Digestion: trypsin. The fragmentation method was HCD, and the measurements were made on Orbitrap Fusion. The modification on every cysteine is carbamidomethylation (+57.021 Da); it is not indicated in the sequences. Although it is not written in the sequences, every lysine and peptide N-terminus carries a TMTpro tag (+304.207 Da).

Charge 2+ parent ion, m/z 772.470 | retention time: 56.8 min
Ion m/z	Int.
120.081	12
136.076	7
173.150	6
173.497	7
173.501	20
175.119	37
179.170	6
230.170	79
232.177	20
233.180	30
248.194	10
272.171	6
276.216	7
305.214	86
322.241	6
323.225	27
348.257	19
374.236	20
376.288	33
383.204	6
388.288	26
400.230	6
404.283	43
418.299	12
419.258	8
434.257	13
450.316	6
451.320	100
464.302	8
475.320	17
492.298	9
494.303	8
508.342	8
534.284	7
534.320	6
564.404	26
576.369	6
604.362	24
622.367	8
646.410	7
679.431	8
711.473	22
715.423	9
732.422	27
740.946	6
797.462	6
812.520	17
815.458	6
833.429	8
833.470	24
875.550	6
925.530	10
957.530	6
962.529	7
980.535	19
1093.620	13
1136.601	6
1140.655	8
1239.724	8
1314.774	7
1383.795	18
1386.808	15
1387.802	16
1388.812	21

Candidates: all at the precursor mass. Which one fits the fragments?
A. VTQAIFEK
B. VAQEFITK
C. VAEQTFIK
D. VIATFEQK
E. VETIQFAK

Answer C: VAEQTFIK. b and y ions matched to peaks: 4 for A, 7 for B, 12 for C, 4 for D and 4 for E.

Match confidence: 0.99
Annotated peaks:
- y1, 451.320
- whole tag, 305.214
- b1, 404.283
- a1, 376.288
- b4, 732.422
- y2, 564.404
- b5, 833.470
- b3, 604.362
- y3, 711.473
- b6, 980.535
- b2, 475.320
- y4, 812.520
- b7, 1093.620
- Imm-F, 120.081
- y7, 1140.655
- b6-H2O, 962.529
- a3, 576.369
- b5-H2O, 815.458